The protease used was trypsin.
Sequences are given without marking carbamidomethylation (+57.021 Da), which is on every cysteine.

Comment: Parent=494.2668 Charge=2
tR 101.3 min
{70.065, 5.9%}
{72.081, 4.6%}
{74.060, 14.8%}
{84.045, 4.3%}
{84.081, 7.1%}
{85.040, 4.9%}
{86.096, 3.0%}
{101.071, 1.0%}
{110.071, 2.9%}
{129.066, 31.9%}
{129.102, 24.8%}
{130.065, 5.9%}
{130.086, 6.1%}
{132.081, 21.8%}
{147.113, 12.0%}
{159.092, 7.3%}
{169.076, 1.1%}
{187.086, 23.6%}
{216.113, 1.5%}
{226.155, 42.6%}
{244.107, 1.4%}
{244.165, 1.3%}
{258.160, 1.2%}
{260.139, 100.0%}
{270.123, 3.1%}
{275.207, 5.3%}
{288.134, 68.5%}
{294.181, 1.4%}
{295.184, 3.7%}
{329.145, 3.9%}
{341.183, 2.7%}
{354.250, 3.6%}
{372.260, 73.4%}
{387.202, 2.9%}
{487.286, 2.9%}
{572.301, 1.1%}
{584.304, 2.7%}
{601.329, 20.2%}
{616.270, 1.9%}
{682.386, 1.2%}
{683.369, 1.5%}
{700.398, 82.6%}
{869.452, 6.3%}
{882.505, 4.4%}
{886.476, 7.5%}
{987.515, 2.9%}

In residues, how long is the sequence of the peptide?
Residues: 8.

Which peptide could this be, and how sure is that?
{"TWVNDPKK": "very high, 99%"}

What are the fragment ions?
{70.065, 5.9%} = Imm-P
{72.081, 4.6%} = Imm-V
{74.060, 14.8%} = a1
{84.045, 4.3%} = unknown
{84.081, 7.1%} = Imm-K-NH3
{85.040, 4.9%} = unknown
{86.096, 3.0%} = unknown
{101.071, 1.0%} = unknown
{110.071, 2.9%} = unknown
{129.066, 31.9%} = unknown
{129.102, 24.8%} = y1-H2O
{130.065, 5.9%} = unknown
{130.086, 6.1%} = y1-NH3
{132.081, 21.8%} = unknown
{147.113, 12.0%} = y1
{159.092, 7.3%} = Imm-W
{169.076, 1.1%} = unknown
{187.086, 23.6%} = unknown
{216.113, 1.5%} = unknown
{226.155, 42.6%} = internal-PK
{244.107, 1.4%} = unknown
{244.165, 1.3%} = unknown
{258.160, 1.2%} = unknown
{260.139, 100.0%} = a2
{270.123, 3.1%} = b2-H2O
{275.207, 5.3%} = y2
{288.134, 68.5%} = b2
{294.181, 1.4%} = unknown
{295.184, 3.7%} = unknown
{329.145, 3.9%} = internal-VND
{341.183, 2.7%} = internal-DPK
{354.250, 3.6%} = y3-H2O
{372.260, 73.4%} = y3
{387.202, 2.9%} = b3
{487.286, 2.9%} = y4
{572.301, 1.1%} = unknown
{584.304, 2.7%} = y5-NH3
{601.329, 20.2%} = y5
{616.270, 1.9%} = b5
{682.386, 1.2%} = y6-H2O
{683.369, 1.5%} = y6-NH3
{700.398, 82.6%} = y6
{869.452, 6.3%} = y7-NH3
{882.505, 4.4%} = unknown
{886.476, 7.5%} = y7
{987.515, 2.9%} = unknown

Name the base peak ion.
Ion: a2. m/z: 260.139. Corresponds to the first 2 residues (TW), charge 1+, minus CO.

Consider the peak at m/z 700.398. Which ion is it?
The annotation at m/z 700.398 is y6, which stands for the last 6 residues (VNDPKK), charge 1+.